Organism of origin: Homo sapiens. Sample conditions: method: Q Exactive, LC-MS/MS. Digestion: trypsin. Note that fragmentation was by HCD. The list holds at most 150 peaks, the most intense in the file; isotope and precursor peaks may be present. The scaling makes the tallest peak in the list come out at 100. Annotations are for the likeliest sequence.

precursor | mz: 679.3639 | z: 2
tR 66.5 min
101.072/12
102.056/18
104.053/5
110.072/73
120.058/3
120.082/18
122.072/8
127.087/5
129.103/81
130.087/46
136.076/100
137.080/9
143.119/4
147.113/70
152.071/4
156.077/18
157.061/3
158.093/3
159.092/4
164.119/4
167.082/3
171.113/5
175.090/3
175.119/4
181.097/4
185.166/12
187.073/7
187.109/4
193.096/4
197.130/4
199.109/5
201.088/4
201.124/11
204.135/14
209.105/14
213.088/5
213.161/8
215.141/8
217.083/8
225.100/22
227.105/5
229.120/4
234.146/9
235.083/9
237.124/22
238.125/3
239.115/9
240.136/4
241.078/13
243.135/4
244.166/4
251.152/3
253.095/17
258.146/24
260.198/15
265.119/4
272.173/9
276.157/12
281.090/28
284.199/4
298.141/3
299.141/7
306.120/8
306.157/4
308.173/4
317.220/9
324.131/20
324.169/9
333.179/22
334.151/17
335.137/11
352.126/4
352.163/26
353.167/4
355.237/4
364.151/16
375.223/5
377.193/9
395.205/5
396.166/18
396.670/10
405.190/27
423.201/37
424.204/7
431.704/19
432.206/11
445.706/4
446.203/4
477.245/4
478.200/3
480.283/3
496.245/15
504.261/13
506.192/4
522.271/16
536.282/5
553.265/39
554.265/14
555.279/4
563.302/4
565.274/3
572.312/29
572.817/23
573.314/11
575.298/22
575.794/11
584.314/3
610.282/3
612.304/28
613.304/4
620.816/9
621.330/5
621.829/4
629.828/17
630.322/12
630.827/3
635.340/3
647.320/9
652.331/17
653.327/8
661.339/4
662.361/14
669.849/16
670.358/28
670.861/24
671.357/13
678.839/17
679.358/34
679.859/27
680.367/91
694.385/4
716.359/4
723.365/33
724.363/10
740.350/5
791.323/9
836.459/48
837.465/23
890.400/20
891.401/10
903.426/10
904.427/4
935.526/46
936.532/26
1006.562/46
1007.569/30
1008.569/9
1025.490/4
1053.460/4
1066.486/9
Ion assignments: immonium E (102.056) | immonium H (110.072) | y1-H2O (129.103) | y1-NH3 (130.087) | immonium Y (136.076) | immonium Y 13C (137.080) | internal AV-CO (143.119) | y1 (147.113) | internal AV (171.113) | internal VL-CO (185.166) | internal GE (187.073) | a2 (187.109) | internal HA (209.105) | internal VL (213.161) | internal N(deam)H-CO (225.100) | internal N(deam)H (253.095) | y2-H2O (258.146) | y2 (276.157) | internal AVL (284.199) | internal HAV (308.173) | internal N(deam)HA (324.131) | a3 (324.169) | y3 (333.179) | b3-H2O (334.151) | b3-NH3 (335.137) | b3 (352.163) | b3 13C (353.167) | internal AVLA (355.237) | a4 (395.205) | b4-H2O (405.190) | b4 (423.201) | b4 13C (424.204) | y4 (496.245) | b5-H2O (504.261) | b5 (522.271) | y5 (553.265) | y5 13C (554.265) | y11-H2O(2+) (563.302) | y11(2+) (572.312) | y11(2+) 13C (572.817) | y11(2+) 13C2 (573.314) | y12-H2O(2+) (620.816) | y12(2+) (629.828) | y6 (652.331) | precursor-H2O(2+) (670.358) | precursor-H2O(2+) 13C (670.861) | precursor-H2O(2+) 13C2 (671.357) | precursor(2+) (679.358) | precursor(2+) 13C (679.859) | y7 (723.365) | y7 13C (724.363) | y8 (836.459) | y8 13C (837.465) | y9 (935.526) | y9 13C (936.532) | y10 (1006.562) | y10 13C (1007.569) | y10 13C2 (1008.569)
Interpretation: VN(deam)HAVLAVGYGEK [0.99]
Molecular formula: C61H96N16O19
Precursor error: +7.0 ppm
Species: Homo sapiens
Observed mass: 1356.713 Da
Order taken from the database: none